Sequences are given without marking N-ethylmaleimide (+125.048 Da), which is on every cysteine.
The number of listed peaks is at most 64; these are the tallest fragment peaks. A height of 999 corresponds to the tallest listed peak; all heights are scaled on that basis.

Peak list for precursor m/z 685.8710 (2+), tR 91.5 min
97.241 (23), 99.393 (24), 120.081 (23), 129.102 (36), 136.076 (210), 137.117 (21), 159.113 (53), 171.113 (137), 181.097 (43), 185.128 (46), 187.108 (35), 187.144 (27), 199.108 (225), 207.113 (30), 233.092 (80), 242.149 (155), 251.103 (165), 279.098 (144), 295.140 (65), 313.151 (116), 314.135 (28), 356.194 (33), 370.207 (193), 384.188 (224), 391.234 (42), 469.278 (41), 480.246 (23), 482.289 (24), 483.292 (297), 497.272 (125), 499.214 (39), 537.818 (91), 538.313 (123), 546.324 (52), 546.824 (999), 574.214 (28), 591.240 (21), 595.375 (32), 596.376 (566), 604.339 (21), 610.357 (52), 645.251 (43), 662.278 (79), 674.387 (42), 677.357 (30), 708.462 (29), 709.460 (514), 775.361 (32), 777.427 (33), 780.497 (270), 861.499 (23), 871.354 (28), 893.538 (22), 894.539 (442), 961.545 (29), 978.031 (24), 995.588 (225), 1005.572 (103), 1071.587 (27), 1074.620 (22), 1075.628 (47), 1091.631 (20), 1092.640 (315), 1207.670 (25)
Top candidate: YDPTNAILLQGR[Label:13C(6)15N(4)]
Match probability: 99%
Modifications: a heavy SILAC label on R12; Elemental formula: C54[13C]6H97N13[15N]4O19; Monoisotopic mass: 1369.7229 Da; Explained intensity: 85%; Cleavages seen: 11 of 11; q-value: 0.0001; Protein's organism: Drosophila melanogaster; Neutral mass: 1369.727 Da; Order taken from the database: none
Assignments: {"y10(2+)": 546.824, "y5": 596.376, "y6": 709.460, "y8": 894.539, "y10": 1092.640, "y4": 483.292, "y7": 780.497, "int(PT)": 199.108, "y9": 995.588, "int(PTNA)": 384.188, "immonium Y": 136.076, "y3": 370.207, "a2": 251.103, "y2": 242.149, "b2": 279.098, "int(PT-CO)": 171.113, "int(PTNAI)": 497.272, "y10-NH3(2+)": 538.313, "int(PTN)": 313.151, "y10-H2O(2+)": 537.818, "b6": 662.278, "int(PTN-H2O)": 295.140, "int(PTNAIL)": 610.357, "y1": 185.128, "int(PT-H2O)": 181.097, "b6-NH3": 645.251, "b7": 775.361, "parent-NH3(2+)": 677.357, "int(DPT)": 314.135, "b5-NH3": 574.214, "y11": 1207.670, "y10-H2O": 1074.620, "y11(2+)": 604.339, "b5": 591.240}

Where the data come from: The sample under study is from Drosophila melanogaster. Conditions of this sample: strain: S2R+; material: cells; silac mix: Hakai knockdown (heavy) vs lacZ control knockdown (light), forward. Enzyme used for proteolysis: trypsin. Acquisition: HCD on Q Exactive Plus.